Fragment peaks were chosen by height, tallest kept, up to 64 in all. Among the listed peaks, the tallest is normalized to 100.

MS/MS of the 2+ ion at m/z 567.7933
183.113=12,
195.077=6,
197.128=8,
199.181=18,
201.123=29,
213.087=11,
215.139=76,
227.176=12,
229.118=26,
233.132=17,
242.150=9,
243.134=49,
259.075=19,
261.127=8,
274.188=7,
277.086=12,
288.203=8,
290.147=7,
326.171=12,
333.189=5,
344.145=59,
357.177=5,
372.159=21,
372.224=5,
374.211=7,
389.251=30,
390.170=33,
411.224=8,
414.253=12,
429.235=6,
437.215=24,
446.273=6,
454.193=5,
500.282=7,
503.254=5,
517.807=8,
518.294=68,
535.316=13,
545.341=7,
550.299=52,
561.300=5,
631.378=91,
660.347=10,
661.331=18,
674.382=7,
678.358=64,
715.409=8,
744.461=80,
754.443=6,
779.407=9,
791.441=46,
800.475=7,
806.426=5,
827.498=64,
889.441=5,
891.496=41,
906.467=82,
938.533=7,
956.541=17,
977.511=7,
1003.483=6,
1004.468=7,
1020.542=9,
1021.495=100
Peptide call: IDDLQLFDR
Estimated confidence: 99%
Not ruled out: none
Mods: none; Chemical formula: C50H79N13O17; Mass error: +0.3 ppm; Matched intensity: 38%; Cleavages seen: 7 of 8; Protein: Signal recognition particle receptor FtsY (ftsY, Q8KFX0); Precursor neutral mass: 1133.572 Da
Peak labels:
* 290.147 = y2
* 437.215 = y3
* 550.299 = y4
* 678.358 = y5
* 791.441 = y6
* 906.467 = y7
* 1021.495 = y8
* 229.118 = b2
* 344.145 = b3
* 660.347 = y5-H2O
* 661.331 = y5-NH3
* 889.441 = y7-NH3
* 1003.483 = y8-H2O
* 1004.468 = y8-NH3
* 201.123 = a2
* 357.177 = int DLQ
Apparently also in the isolation window: LEM[+15.9949]LLETLR (2+), giving b2 243.134, y2 288.203, y3 389.251, b3 390.170, b4 503.254, y4 518.294, y5 631.378, y6 744.461, y7 891.496, y8 1020.542

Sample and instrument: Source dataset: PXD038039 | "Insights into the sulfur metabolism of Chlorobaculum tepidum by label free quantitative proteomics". The sample was prepared from Chlorobaculum tepidum TLS. Label-free proteomics of the green sulfur bacterium Chlorobaculum tepidum at different metabolic states: sulfur production (10 h), start (20 h) and end (40 h) of sulfur consumption after incubation. Whole cell lysates and purified extracellular sulfur globules were analysed. Sample details: material: whole cell lysate; time: 40 hours post incubation. Digested with trypsin. The technique used to fragment the peptides was HCD.